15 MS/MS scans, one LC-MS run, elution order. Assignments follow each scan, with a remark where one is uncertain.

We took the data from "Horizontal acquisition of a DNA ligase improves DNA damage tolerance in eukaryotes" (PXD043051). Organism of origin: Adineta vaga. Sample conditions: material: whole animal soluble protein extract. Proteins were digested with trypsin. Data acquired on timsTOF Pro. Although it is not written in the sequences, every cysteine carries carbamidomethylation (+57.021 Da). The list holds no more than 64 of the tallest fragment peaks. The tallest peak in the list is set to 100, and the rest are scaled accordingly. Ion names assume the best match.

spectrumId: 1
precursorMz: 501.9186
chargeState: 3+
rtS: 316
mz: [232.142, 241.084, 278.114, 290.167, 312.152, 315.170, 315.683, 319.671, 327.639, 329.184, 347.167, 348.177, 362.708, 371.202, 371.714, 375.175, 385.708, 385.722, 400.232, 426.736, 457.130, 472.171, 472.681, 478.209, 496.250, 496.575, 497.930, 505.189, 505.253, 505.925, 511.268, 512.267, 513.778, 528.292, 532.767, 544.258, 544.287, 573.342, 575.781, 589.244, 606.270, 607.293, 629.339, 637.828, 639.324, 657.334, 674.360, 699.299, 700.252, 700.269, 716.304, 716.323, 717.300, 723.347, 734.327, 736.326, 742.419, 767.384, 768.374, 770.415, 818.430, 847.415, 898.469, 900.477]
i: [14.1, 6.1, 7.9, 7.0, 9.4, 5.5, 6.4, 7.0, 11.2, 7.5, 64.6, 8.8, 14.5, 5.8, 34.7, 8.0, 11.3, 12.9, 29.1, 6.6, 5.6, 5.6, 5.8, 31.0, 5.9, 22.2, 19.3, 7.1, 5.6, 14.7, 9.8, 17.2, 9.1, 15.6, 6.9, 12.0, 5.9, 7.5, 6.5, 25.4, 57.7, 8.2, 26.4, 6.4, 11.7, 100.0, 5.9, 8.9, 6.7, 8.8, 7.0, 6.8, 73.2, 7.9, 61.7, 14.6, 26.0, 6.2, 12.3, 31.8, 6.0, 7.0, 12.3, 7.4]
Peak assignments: 232.142 [y2 +GR]; 347.167 [y3 +S[Formyl]]; 478.209 [y4 +M]; 606.270 [y5 +Q]; 734.327 [y6 +Q]; 847.415 [y7 +I]; 400.232 [b3 +RKD]; 528.292 [b4 +Q]; 657.334 [b5 +E]; 770.415 [b6 +I]; 385.708 [b6^2]; 898.469 [b7 +Q]; 513.778 [b8^2 +Q]; 589.244 [y5-17]; 716.323 [y6-18]; 717.300 [y6-17]; 511.268 [b4-17]; 639.324 [b5-18]; 505.253 [b8-17^2]; 629.339 [a5]; 742.419 [a6]
Proposed sequence: RKDQEIQQMS[Formyl]GR
Probability: 90%
Close rivals: none

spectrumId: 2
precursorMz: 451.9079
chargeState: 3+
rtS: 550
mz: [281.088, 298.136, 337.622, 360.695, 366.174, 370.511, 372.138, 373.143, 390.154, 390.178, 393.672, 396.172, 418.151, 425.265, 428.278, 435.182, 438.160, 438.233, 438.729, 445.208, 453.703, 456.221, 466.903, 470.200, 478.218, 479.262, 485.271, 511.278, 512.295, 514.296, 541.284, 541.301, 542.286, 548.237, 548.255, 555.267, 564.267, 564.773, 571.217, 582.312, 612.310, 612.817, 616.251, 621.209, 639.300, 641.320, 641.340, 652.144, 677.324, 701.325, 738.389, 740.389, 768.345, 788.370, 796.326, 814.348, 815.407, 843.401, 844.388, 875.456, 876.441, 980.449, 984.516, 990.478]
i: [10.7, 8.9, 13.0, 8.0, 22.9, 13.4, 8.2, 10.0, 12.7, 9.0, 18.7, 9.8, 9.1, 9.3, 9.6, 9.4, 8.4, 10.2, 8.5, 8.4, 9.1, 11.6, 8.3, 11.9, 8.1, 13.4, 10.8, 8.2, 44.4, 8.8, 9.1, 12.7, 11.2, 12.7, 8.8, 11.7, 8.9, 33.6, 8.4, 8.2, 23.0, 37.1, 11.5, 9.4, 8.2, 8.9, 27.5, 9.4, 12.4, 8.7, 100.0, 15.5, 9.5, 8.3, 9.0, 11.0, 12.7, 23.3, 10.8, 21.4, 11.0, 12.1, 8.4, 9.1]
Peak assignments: 425.265 [y3 +LHR]; 512.295 [y4 +S]; 641.340 [y5 +E]; 738.389 [y6 +P]; 875.456 [y7 +H]; 438.233 [y7^2]; 990.478 [y8 +D]; 564.267 [y9^2 +H]; 479.262 [b4]; 360.695 [y6-18^2]; 555.267 [y9-18^2]; 612.310 [y10-17^2]; 456.221 [b8-18^2]; 390.154 [HDH internal]
Proposed sequence: LLHDHPESLHR
Probability: 75%
Close rivals: none

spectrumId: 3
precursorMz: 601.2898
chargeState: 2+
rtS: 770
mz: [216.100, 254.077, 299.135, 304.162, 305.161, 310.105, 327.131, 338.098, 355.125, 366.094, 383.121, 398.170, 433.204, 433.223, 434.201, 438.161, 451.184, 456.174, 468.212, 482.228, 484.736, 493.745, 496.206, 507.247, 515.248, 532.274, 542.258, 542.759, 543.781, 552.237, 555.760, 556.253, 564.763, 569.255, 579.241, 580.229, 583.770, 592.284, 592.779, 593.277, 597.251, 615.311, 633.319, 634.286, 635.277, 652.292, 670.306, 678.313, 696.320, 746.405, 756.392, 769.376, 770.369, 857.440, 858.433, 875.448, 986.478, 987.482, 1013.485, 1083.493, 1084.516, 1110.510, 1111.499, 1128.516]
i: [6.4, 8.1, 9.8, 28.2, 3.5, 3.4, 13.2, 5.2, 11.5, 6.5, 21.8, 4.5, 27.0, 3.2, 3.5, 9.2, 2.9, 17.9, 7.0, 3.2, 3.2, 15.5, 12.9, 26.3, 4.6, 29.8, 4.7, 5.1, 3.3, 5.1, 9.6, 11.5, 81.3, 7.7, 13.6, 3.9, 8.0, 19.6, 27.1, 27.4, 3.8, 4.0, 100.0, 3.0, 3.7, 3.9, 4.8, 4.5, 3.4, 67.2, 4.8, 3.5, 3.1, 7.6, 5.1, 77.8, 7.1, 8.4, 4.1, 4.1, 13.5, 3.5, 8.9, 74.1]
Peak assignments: 304.162 [y2 +ER]; 433.204 [y3 +E]; 532.274 [y4 +V]; 633.319 [y5 +T]; 746.405 [y6 +L]; 875.448 [y7 +E]; 327.131 [b3 +TD[Dehydrated]Q]; 456.174 [b4 +E]; 569.255 [b5 +L]; 670.306 [b6 +T]; 769.376 [b7 +V]; 515.248 [y4-17]; 615.311 [y5-18]; 857.440 [y7-18]; 986.478 [y8-17]; 493.745 [y8-17^2]; 1083.493 [y9-17]; 542.258 [y9-17^2]; 310.105 [b3-17]; 438.161 [b4-18]; 552.237 [b5-17]; 652.292 [b6-18]; 299.135 [a3]; 592.284 [parent-18^2]; 592.779 [parent-17^2]; 355.125 [D[Dehydrated]QE internal]; 468.212 [D[Dehydrated]QEL internal]; 542.759 [y9-17^2+i]; 593.277 [parent-17^2+i]; 987.482 [y8-17+i]
Proposed sequence: TD[Dehydrated]QELTVEER
Probability: 65%
Close rivals: T[Dehydrated]DQELTVEER - 25%
These differ only in where the modification sits.

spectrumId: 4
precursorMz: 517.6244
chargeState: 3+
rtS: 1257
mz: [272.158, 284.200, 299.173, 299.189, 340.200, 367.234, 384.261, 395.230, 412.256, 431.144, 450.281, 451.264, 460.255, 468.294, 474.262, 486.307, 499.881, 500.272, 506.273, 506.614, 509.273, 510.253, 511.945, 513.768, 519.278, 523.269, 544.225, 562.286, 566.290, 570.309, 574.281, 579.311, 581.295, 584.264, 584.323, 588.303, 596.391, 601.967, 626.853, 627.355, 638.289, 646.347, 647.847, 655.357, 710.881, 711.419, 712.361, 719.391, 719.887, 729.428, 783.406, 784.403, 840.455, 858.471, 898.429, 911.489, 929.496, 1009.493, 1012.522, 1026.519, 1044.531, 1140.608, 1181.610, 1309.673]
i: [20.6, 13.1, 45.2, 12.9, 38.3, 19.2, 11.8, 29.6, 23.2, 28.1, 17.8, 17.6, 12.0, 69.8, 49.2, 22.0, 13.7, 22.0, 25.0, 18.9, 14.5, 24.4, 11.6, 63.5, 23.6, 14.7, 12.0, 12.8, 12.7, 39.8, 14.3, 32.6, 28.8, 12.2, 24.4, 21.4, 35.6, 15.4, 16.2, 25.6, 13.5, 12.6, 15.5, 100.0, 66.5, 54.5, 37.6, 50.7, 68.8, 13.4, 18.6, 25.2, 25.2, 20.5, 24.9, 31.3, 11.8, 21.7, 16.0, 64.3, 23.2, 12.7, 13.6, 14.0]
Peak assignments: none made
Proposed sequence: unknown

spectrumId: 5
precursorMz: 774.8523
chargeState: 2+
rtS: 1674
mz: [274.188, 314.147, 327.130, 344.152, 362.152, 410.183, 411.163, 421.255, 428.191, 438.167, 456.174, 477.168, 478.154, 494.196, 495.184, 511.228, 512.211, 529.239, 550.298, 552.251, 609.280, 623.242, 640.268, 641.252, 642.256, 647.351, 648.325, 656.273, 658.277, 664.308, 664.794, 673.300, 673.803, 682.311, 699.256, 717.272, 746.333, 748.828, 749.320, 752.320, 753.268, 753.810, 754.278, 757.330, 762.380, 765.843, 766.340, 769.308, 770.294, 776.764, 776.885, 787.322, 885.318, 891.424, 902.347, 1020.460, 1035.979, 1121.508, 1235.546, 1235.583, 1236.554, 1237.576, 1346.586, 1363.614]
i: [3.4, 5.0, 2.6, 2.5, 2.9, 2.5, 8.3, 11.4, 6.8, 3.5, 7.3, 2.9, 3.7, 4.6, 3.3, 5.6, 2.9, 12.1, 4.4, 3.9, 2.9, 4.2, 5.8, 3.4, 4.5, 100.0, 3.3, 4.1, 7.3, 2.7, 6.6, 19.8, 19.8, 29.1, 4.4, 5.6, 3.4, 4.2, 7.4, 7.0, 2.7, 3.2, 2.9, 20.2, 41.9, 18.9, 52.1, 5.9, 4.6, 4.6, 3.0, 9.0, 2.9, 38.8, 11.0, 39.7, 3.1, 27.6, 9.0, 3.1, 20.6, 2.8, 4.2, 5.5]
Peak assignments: 274.188 [y2 +VR]; 421.255 [y3 +F]; 550.298 [y4 +E]; 647.351 [y5 +P]; 762.380 [y6 +D]; 891.424 [y7 +E]; 1020.460 [y8 +E]; 1121.508 [y9 +T]; 327.130 [b3 +SQ[Ammonia-loss]Q]; 658.277 [b6 +TTE]; 787.322 [b7 +E]; 902.347 [b8 +D]; 552.251 [y9-18^2]; 640.268 [b6-18]; 641.252 [b6-17]; 769.308 [b7-18]; 770.294 [b7-17]; 885.318 [b8-17]; 765.843 [parent-18^2]; 766.340 [parent-17^2]
Proposed sequence: SQ[Ammonia-loss]QTTEEDPEFVR
Probability: 35%
Close rivals: SQQ[Ammonia-loss]TTEEDPEFVR - 35%
These differ only in where the modification sits.

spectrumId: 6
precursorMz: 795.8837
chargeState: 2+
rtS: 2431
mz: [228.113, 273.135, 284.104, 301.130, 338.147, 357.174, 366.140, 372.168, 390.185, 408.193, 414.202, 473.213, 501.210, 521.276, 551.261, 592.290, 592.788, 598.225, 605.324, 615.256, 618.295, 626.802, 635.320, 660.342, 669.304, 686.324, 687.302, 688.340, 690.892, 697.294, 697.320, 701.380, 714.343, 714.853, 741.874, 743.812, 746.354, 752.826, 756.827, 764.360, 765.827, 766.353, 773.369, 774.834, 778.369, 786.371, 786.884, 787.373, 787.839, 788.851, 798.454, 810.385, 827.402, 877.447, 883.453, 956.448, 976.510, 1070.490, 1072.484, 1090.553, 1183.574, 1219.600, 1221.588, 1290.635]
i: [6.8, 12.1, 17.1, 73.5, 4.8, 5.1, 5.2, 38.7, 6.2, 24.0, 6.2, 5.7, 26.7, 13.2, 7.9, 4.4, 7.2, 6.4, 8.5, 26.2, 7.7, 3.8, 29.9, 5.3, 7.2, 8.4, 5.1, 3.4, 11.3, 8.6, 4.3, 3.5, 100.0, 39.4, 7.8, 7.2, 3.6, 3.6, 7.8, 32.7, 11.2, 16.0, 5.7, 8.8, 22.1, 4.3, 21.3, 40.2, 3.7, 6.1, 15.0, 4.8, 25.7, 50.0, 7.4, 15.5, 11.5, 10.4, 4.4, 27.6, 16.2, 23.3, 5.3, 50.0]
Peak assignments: none made
Proposed sequence: unidentified

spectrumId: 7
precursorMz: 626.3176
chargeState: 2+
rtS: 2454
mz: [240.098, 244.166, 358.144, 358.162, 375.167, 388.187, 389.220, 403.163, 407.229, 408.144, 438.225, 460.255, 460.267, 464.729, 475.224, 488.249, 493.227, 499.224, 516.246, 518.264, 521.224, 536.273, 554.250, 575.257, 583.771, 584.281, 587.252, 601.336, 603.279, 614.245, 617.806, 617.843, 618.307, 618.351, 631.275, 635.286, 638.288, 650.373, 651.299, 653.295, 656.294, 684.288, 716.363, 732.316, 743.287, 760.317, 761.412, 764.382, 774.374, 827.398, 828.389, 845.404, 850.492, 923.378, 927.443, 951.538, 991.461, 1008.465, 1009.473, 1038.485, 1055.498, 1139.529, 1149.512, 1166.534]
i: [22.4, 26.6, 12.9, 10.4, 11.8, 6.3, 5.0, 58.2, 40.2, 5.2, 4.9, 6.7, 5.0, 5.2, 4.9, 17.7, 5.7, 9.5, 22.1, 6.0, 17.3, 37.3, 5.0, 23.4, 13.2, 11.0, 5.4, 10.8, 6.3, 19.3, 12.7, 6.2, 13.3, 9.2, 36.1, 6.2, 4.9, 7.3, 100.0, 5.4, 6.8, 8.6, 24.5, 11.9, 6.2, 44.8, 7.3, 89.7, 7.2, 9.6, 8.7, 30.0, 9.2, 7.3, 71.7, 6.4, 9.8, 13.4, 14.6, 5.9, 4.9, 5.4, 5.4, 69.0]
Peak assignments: 244.166 [y2 +PK]; 407.229 [y3 +Y]; 536.273 [y4 +E]; 651.299 [y5 +D]; 764.382 [y6 +L]; 927.443 [y7 +Y]; 1055.498 [y8 +Q]; 488.249 [b4]; 601.336 [b5 +L]; 716.363 [b6 +D]; 845.404 [b7 +E]; 1008.465 [b8 +Y]; 389.220 [y3-18]; 518.264 [y4-18]; 1038.485 [y8-17]; 827.398 [b7-18]; 828.389 [b7-17]; 460.255 [a4]; 617.806 [parent-17^2]; 358.162 [LDE internal]; 375.167 [T[Dehydrated]QY internal]; 521.224 [YLDE internal]; 618.307 [parent-17^2+i]; 1009.473 [b8+i]
Proposed sequence: LT[Dehydrated]QYLDEYPK
Probability: 85%
Close rivals: none

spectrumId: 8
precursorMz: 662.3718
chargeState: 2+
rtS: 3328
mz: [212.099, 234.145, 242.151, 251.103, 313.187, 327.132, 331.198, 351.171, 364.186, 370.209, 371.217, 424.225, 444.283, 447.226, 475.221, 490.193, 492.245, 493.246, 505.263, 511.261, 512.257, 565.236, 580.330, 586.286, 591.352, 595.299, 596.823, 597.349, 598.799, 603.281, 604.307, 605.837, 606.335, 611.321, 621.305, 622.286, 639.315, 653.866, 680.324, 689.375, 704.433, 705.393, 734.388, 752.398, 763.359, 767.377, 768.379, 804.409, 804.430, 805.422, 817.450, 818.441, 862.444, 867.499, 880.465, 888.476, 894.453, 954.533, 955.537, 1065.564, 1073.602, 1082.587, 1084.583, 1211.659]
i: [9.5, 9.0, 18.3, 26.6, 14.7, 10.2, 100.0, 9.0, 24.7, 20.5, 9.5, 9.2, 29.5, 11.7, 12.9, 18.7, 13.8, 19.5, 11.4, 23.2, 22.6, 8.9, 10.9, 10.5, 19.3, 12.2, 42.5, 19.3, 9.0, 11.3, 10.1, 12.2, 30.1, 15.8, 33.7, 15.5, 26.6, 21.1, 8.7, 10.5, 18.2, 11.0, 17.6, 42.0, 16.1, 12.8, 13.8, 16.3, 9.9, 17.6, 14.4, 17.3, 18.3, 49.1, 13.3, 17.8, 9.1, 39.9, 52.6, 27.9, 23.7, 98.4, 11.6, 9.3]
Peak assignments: 331.198 [y3 +P[Oxidation]AK]; 444.283 [y4 +I]; 591.352 [y5 +F]; 704.433 [y6 +L]; 867.499 [y7 +Y]; 954.533 [y8 +S]; 1082.587 [y9 +Q]; 242.151 [b2 +LQ]; 370.209 [b3 +Q]; 880.465 [b7]; 313.187 [y3-18]; 1065.564 [y9-17]; 596.823 [y10-18^2]; 603.281 [b5-17]; 862.444 [b7-18]; 251.103 [SY internal]; 364.186 [SYL internal]; 424.225 [YLF internal]; 492.245 [QSYL internal]
Proposed sequence: LQQSYLFIP[Oxidation]AK
Probability: 65%
Close rivals: none

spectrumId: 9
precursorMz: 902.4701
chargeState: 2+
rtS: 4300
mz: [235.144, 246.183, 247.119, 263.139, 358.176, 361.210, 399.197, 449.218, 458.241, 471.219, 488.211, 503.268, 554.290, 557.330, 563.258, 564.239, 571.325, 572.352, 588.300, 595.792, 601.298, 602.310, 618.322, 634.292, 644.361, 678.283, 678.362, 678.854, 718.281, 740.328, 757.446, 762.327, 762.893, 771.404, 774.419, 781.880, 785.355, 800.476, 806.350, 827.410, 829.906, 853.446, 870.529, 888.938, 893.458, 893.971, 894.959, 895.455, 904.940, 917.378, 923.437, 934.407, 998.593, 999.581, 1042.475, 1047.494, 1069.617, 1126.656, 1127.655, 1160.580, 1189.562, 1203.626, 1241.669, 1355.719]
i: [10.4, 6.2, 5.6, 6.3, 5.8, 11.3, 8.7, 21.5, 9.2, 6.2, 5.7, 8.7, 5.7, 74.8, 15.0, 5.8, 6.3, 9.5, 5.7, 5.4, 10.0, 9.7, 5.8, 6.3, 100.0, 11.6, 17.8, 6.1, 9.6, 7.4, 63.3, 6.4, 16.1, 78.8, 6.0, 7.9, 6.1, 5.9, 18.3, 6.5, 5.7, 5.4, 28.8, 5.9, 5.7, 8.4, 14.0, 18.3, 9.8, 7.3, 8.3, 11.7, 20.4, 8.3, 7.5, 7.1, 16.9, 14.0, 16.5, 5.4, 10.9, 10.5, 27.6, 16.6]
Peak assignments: 246.183 [y2 +VK]; 361.210 [y3 +D]; 557.330 [y5 +PV]; 644.361 [y6 +S]; 757.446 [y7 +I]; 870.529 [y8 +I]; 998.593 [y9 +Q]; 1069.617 [y10 +A]; 1126.656 [y11 +G]; 1241.669 [y12 +N[Deamidated]]; 1355.719 [y13 +N]; 678.362 [y13^2]; 771.404 [y14^2 +W]; 263.139 [b2 +VY]; 449.218 [b3 +W]; 563.258 [b4 +N]; 678.283 [b5 +N[Deamidated]]; 806.350 [b7 +GA]; 934.407 [b8 +Q]; 1047.494 [b9 +I]; 1160.580 [b10 +I]; 762.893 [y14-17^2]; 718.281 [b6-17]; 917.378 [b8-17]; 235.144 [a2]; 893.458 [parent-18^2]; 893.971 [parent-17^2]; 1127.655 [y11+i]
Proposed sequence: VYWNN[Deamidated]GAQIISPVDVK
Probability: 98%
Close rivals: none

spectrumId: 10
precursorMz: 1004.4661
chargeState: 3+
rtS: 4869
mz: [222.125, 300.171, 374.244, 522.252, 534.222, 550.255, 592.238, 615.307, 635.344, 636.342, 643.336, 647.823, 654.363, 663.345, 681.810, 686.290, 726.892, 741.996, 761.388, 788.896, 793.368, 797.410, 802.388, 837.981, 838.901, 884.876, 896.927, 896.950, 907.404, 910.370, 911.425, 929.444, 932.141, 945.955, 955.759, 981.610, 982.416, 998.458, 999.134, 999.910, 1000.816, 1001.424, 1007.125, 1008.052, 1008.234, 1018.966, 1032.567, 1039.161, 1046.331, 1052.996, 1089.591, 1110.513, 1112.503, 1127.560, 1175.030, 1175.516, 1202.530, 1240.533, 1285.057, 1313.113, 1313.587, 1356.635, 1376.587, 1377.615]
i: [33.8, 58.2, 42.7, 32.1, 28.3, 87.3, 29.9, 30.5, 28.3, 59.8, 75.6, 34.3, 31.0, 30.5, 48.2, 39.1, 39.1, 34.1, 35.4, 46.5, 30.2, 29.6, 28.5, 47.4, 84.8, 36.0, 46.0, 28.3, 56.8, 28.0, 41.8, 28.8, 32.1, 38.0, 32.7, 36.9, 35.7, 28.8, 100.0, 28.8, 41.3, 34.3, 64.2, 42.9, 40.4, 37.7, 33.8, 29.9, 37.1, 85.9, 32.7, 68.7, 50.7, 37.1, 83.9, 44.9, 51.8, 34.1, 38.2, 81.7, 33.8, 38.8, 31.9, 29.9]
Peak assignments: none made
Proposed sequence: not identified

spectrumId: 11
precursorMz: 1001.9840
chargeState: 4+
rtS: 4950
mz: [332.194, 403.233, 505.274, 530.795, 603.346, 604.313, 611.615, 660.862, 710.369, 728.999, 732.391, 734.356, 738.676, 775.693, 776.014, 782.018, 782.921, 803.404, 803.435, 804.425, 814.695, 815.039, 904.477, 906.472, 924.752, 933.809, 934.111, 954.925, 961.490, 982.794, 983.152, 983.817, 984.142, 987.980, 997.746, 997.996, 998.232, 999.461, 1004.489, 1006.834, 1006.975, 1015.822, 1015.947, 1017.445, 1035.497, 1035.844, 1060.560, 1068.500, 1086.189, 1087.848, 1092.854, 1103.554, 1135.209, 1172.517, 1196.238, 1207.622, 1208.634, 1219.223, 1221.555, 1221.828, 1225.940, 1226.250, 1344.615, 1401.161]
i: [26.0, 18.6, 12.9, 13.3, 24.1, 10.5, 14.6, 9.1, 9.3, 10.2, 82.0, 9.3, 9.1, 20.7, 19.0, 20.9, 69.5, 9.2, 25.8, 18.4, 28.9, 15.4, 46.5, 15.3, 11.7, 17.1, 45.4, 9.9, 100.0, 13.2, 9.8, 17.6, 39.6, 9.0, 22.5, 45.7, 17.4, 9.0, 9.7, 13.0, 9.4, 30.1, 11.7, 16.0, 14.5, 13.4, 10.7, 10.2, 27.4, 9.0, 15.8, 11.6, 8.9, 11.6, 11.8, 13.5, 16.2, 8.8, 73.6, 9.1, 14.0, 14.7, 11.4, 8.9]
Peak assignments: 332.194 [y3 +NAK]; 403.233 [y4 +A]; 603.346 [y6 +SI]; 732.391 [y7 +E]; 803.435 [y8 +A]; 904.477 [y9 +T]; 961.490 [y10 +G]; 1060.560 [y11 +V]; 530.795 [y11^2]; 1207.622 [y12 +F]; 604.313 [y12^2]; 660.862 [y13^2 +I]; 782.921 [y15^2 +PF]; 1208.634 [y12+i]
Proposed sequence: VKIEGDNEQPTAHDESN[Deamidated]YPSQVPFIFVGTAESIANAK at M+1
Probability: 35%
Close rivals: VKIEGDN[Deamidated]EQPTAHDESNYPSQVPFIFVGTAESIANAK at M+1 - 25%; VKIEGDNEQPTAHDESNYPSQVPFIFVGTAESIANAK at M+2 - 10%; VKIEGDNEQPTAHDESNYPSQ[Deamidated]VPFIFVGTAESIANAK at M+1 - 10%
Deamidation and a 13C precursor both add about 1 Da.

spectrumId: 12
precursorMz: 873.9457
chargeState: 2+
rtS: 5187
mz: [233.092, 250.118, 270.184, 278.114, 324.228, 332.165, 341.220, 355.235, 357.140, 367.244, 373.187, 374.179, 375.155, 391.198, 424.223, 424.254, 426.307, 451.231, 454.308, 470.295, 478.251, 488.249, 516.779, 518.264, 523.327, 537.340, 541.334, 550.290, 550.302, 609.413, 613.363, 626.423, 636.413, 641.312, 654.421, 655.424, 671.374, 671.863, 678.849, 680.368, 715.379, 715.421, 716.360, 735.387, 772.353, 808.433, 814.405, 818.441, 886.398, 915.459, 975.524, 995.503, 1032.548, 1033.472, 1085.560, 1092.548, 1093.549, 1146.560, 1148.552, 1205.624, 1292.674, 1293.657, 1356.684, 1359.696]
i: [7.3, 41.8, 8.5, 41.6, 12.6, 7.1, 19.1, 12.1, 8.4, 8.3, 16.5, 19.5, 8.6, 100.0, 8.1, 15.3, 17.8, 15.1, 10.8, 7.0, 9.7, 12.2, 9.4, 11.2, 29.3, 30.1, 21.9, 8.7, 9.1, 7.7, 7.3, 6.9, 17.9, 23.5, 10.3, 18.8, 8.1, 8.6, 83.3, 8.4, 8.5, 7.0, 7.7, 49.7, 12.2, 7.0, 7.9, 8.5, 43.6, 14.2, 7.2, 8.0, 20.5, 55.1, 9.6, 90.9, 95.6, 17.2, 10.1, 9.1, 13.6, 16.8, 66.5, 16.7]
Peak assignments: 478.251 [y4]; 641.312 [y5 +Y]; 772.353 [y6 +M]; 886.398 [y7 +N]; 1033.472 [y8 +F]; 1146.560 [y9 +L]; 1356.684 [y11 +PL]; 678.849 [y11^2]; 735.387 [y12^2 +L]; 278.114 [b2 +NY]; 391.198 [b3 +L]; 488.249 [b4 +P]; 975.524 [b8]; 373.187 [b3-18]; 250.118 [a2]; 324.228 [LPL internal]
Proposed sequence: NYLPLLFNMYTSE[Methyl]K
Probability: 85%
Close rivals: none

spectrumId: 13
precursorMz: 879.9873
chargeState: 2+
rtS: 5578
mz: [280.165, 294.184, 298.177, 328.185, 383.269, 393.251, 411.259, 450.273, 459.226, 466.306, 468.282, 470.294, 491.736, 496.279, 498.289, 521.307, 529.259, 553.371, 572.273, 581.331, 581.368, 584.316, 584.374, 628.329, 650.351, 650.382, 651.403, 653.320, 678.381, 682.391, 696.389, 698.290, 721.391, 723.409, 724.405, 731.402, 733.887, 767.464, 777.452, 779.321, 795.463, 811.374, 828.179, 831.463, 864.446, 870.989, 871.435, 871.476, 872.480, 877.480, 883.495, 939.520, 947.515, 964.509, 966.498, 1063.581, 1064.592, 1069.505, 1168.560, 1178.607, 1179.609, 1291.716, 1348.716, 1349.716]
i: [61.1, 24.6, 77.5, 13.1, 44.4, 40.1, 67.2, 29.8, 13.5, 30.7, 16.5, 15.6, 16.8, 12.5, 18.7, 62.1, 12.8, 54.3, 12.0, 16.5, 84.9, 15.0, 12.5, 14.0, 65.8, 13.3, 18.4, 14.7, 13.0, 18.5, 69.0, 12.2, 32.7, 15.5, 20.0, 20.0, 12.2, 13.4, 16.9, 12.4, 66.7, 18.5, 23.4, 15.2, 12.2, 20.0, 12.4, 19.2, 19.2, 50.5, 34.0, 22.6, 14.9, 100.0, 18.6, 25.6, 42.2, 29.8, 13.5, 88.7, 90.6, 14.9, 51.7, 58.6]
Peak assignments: 294.184 [y2 +FK]; 393.251 [y3 +V]; 521.307 [y4 +Q]; 650.351 [y5 +E]; 721.391 [y6 +A]; 877.480 [y8 +GV]; 964.509 [y9 +S]; 1063.581 [y10 +V]; 1178.607 [y11 +D]; 1348.716 [y13 +GL]; 731.402 [y14^2 +L]; 831.463 [y16^2 +SL]; 298.177 [b3 +PSL]; 411.259 [b4 +L]; 468.282 [b5 +G]; 581.368 [b6 +L]; 696.389 [b7 +D]; 795.463 [b8 +V]; 939.520 [b10 +SG]; 280.165 [b3-18]; 450.273 [b5-18]; 678.381 [b7-18]; 777.452 [b8-18]; 383.269 [a4]; 553.371 [a6]; 767.464 [a8]; 870.989 [parent-18^2]; 871.476 [parent-17^2]; 328.185 [LDV internal]; 1179.609 [y11+i]; 1349.716 [y13+i]
Proposed sequence: PSLLGLDVSGVAEQVFK
Probability: 99%
Close rivals: none

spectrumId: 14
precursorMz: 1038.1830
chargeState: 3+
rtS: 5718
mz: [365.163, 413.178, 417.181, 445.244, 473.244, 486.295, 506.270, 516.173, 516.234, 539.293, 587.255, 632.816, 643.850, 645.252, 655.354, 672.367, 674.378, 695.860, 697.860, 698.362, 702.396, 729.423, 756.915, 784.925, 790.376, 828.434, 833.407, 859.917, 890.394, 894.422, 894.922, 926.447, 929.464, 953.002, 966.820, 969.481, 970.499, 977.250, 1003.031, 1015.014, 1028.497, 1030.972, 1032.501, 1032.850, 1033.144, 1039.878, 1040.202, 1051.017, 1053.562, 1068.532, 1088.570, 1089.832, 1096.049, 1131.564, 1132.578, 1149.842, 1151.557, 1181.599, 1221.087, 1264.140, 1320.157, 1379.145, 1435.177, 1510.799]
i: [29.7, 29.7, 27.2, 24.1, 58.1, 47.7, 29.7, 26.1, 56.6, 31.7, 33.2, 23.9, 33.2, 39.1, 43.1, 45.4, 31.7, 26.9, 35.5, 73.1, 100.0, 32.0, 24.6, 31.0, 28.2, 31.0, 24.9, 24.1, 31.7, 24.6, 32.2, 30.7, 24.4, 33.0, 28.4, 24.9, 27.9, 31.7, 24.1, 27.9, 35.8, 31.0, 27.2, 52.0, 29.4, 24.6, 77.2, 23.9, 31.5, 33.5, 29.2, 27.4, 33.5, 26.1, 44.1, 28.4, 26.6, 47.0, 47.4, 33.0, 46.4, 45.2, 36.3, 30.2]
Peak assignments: 486.295 [y4]; 672.367 [y5 +W]; 859.917 [y14^2]; 506.270 [b5]; 702.396 [b7 +PV]; 697.860 [b13^2]; 969.481 [b18^2]; 1221.087 [b22^2]; 1435.177 [b25^2 +WEI]; 655.354 [y5-17]; 1032.501 [parent-17^3]
Proposed sequence: TVPHAPVPFFVSDIDIS[Formyl]SCTLEWEIPK
Probability: 10%
Close rivals: TVPHAPVPFFVSDIDISS[Formyl]CTLEWEIPK - 10%; TVPHAPVPFFVSDIDISSCTLEWEIPK[Formyl] - 10%
These differ only in where the modification sits.

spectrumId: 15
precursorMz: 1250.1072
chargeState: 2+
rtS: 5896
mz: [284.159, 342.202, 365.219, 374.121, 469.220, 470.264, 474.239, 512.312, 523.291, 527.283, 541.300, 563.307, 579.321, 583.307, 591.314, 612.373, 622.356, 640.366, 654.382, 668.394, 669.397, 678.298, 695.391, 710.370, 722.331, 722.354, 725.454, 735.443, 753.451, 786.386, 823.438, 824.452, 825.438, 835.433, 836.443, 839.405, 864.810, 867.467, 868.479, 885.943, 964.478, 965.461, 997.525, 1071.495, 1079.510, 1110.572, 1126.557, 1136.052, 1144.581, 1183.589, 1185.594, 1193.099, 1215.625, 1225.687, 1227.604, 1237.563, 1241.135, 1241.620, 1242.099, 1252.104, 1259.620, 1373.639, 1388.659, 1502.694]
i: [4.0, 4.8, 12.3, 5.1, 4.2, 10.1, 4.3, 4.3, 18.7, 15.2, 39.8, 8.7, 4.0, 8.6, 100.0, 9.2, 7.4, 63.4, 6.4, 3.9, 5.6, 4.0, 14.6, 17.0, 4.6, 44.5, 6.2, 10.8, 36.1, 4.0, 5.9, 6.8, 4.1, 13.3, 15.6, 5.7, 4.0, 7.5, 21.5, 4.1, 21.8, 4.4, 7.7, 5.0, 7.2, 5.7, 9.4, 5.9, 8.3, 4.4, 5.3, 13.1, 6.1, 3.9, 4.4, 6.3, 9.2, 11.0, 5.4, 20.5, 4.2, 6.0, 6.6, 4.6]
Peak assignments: none made
Proposed sequence: no reliable match